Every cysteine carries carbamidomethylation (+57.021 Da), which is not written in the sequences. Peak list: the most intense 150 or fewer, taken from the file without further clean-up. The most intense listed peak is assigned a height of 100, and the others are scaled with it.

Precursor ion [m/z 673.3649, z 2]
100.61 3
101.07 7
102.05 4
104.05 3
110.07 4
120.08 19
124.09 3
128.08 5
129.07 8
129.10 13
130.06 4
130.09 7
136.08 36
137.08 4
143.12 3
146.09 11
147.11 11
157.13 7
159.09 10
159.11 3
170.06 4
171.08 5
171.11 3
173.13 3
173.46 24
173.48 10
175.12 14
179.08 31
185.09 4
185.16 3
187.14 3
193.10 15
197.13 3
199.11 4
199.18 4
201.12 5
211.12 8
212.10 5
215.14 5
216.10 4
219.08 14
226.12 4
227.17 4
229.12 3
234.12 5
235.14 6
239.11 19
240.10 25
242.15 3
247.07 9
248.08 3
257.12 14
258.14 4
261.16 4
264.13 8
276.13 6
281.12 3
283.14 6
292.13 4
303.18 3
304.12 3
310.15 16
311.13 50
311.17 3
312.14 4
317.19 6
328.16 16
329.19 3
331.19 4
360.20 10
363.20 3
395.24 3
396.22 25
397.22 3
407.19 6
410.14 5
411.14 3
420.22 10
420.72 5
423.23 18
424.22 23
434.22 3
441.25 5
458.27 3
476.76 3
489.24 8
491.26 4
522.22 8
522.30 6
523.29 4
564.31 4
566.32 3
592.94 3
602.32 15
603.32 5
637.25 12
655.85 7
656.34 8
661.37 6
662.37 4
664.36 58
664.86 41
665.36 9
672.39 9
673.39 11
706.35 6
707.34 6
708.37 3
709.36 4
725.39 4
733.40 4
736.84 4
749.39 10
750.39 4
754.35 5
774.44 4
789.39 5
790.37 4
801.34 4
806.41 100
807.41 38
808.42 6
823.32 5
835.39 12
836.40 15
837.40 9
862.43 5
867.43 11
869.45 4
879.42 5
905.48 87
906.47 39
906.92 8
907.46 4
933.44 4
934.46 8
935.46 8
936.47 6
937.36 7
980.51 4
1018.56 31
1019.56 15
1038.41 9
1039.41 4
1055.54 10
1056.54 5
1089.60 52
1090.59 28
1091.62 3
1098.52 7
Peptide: QQAIVGFLEANR
Confidence in the match: firm
Formula: C59H96N18O18
Calculated monoisotopic mass: 1344.7150 Da
Intensity explained: 52%
Cleavages seen: 9 of 11
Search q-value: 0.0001
From protein: SH3 domain-binding glutamic acid-rich-like protein (ROHU_034661, A0A498LCP1)
Species: Labeo rohita
Peaks accounted for: 175.12 is y1+, 360.20 is y3+, 489.24 is y4+, 602.32 is y5+, 749.39 is y6+, 806.41 is y7+, 905.48 is y8+, 1018.56 is y9+, 1089.60 is y10+, 257.12 is b2+, 328.16 is b3+, 441.25 is b4+, 789.39 is y7-NH3+, 239.11 is b2-H2O+, 240.10 is b2-NH3+, 310.15 is b3-H2O+, 311.13 is b3-NH3+, 423.23 is b4-H2O+, 424.22 is b4-NH3+, 522.30 is b5-H2O+, 101.07 is a1+, 664.36 is prec-H2O++, 102.05 is imm E, 120.08 is imm F, 312.14 is b3-NH3+ isotope, 603.32 is y5+ isotope, 664.86 is prec-H2O++ isotope, 665.36 is prec-H2O++ 2nd isotope, 750.39 is y6+ isotope, 807.41 is y7+ isotope, 808.42 is y7+ 2nd isotope, 906.47 is y8+ isotope, 1019.56 is y9+ isotope, 1090.59 is y10+ isotope

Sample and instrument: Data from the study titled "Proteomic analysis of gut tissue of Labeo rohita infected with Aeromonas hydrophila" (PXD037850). The analysed material came from Labeo rohita. Experimental condition: material: intestine tissue; treatment: vehicle (PBS injection); time: 48 hours post infection. The proteins had been digested by trypsin. Run on Orbitrap Fusion, fragmented with HCD.